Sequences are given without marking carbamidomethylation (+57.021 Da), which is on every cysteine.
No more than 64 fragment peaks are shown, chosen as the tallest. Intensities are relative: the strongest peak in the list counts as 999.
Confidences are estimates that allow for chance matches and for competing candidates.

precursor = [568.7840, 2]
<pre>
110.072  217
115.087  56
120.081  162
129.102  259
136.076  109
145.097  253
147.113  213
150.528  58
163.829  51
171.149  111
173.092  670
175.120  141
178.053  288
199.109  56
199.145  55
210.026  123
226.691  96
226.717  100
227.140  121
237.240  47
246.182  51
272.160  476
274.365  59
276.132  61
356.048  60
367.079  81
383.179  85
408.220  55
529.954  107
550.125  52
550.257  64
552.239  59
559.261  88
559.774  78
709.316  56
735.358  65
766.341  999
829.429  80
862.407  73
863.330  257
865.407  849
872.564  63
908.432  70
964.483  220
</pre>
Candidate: TAVVGSTCDVK
ID confidence: near certain
Could also be: n/a
Chemical formula: C46H81N13O18S; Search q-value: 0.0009; From protein: Ataxin-2-like protein (ATXN2L, Q8WWM7); Residues: 128-138; Observed mass: 1135.553 Da; Termini: one end was not made by the enzyme; Order taken from the database: T1-A2, S6-D9
Peaks accounted for:
- y1 +K, 147.113
- y2 +V, 246.182
- y6, 709.316
- y7 +G, 766.341
- y8 +V, 865.407
- y9 +V, 964.483
- b2 +TA, 173.092
- b3 +V, 272.160
- y1-H2O, 129.102
- a2, 145.097
- p-H2O²⁺, 559.774
- int. VV-CO, 171.149
- int. VV, 199.145

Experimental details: The sample was sourced from Homo sapiens. Recorded for this sample: material: cell lysate immunoprecipitate; genotype: USP20-Flag overexpression; treatment: anti-Flag (USP20-Flag) pull-down. Digest: trypsin. Data were collected on Orbitrap Exploris 480. Peaks come from MaxQuant's processed lists, in which most multiply charged fragments are given as 1+.